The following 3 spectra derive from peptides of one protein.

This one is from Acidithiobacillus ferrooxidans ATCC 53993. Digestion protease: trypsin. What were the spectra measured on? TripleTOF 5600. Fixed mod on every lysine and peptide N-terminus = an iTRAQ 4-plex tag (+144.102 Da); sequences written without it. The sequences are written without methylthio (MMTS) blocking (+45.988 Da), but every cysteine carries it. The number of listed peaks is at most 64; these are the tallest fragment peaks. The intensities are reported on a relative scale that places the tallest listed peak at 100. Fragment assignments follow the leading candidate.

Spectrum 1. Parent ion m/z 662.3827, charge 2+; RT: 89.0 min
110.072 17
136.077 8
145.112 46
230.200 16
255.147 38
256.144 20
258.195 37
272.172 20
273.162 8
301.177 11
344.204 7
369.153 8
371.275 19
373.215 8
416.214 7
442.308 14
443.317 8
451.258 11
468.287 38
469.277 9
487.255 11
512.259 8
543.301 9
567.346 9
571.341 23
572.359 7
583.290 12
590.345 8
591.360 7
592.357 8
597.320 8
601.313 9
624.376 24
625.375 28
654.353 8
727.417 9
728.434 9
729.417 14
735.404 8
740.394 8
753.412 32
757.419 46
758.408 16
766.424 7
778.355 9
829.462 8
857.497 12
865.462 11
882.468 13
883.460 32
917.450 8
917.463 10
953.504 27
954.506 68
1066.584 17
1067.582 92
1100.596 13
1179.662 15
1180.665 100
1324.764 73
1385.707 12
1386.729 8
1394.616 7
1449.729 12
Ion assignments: 272.172: y2, 468.287: y4, 624.376: y6, 753.412: y7, 882.468: y8, 953.504: y9, 1066.584: y10, 258.195: b1, 371.275: b2, 442.308: b3, 757.419: b6, 255.147: y2-NH3, 451.258: y4-NH3, 735.404: y7-H2O, 230.200: a1
Possible peptides:
  LLAEEGVPVPR, 99%

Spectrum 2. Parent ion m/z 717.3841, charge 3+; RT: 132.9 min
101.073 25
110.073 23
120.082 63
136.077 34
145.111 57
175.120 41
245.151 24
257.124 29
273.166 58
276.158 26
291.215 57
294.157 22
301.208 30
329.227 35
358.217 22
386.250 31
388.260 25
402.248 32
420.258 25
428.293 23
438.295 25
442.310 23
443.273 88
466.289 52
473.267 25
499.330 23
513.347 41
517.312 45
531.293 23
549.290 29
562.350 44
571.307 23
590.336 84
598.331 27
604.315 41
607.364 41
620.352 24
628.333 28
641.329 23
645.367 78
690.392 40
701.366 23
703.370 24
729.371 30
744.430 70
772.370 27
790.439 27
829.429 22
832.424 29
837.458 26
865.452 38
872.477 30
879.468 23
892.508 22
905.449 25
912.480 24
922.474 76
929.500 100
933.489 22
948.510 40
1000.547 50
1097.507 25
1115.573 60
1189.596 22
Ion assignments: 175.120: y1, 517.312: y4, 645.367: y5, 744.430: y6, 872.477: y7, 929.500: y8, 1000.547: y9, 1115.573: y10, 273.166: b1, 386.250: b2, 443.273: b3, 590.336: b4, 865.452: b6, 922.474: b7, 628.333: y5-NH3, 912.480: y8-NH3, 549.290: y10-H2O++, 701.366: b5-NH3, 905.449: b7-NH3, 257.124: internal QQ, 120.082: immonium F
Possible peptides:
  QLGFQFGLDAGQVQQLTR, 99%

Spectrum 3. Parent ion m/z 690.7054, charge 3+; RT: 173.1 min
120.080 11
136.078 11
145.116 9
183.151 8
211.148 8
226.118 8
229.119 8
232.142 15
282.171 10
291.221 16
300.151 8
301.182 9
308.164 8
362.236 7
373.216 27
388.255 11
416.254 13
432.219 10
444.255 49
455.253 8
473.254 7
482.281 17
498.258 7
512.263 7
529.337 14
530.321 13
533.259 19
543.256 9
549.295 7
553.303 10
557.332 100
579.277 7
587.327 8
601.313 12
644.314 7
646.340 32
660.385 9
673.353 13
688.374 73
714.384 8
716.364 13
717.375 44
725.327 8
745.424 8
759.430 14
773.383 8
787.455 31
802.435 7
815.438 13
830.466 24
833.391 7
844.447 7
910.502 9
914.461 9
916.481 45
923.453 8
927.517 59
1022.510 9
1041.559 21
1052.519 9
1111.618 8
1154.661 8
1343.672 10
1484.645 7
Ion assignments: 232.142: y2, 432.219: y4, 533.259: y5, 646.340: y6, 717.375: y7, 830.466: y8, 927.517: y9, 1041.559: y10, 1154.661: y11, 373.216: b2, 444.255: b3, 557.332: b4, 688.374: b5, 787.455: b6, 916.481: b7, 910.502: y9-NH3, 455.253: y9-H2O++, 416.254: a3, 660.385: a5, 300.151: internal DAL
Possible peptides:
  LDALMVEINPLAITAEGR, 99%

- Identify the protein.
  Succinate--CoA ligase [ADP-forming] subunit beta (sucC, B5EMG2).

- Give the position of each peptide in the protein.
  LLAEEGVPVPR (11-21), QLGFQFGLDAGQVQQLTR (162-179), LDALMVEINPLAITAEGR (191-208).

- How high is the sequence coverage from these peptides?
  Coverage 12% (47/387 residues).